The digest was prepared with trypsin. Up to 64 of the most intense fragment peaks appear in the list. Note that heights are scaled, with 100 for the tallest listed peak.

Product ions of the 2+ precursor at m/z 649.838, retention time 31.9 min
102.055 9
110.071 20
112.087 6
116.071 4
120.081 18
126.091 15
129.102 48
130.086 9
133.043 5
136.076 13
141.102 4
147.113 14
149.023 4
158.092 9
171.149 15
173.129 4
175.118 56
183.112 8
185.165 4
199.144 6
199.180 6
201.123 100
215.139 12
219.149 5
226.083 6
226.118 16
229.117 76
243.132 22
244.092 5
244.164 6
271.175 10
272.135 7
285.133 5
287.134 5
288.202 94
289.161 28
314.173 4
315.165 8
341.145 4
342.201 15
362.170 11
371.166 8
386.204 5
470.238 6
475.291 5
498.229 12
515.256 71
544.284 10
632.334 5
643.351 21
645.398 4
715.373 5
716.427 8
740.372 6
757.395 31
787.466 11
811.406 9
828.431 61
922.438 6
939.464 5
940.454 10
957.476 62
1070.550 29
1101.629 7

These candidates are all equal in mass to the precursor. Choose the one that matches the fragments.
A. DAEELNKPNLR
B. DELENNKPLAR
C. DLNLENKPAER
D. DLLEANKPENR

Option: D; peptide: DLLEANKPENR.

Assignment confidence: 0.99
Peak annotations: 175.118 y1, 289.161 y2, 515.256 y4, 643.351 y5, 757.395 y6, 828.431 y7, 957.476 y8, 1070.550 y9, 229.117 b2, 342.201 b3, 158.092 y1-NH3, 272.135 y2-NH3, 498.229 y4-NH3, 740.372 y6-NH3, 811.406 y7-NH3, 939.464 y8-H2O, 940.454 y8-NH3, 470.238 y8-H2O++, 201.123 a2, 215.139 internal-LE-CO, 226.083 internal-EN-H2O, 243.132 internal-LE, 244.092 internal-EN, 314.173 internal-LEA, 341.145 internal-PEN, 102.055 immonium E, 112.087 immonium R-NH3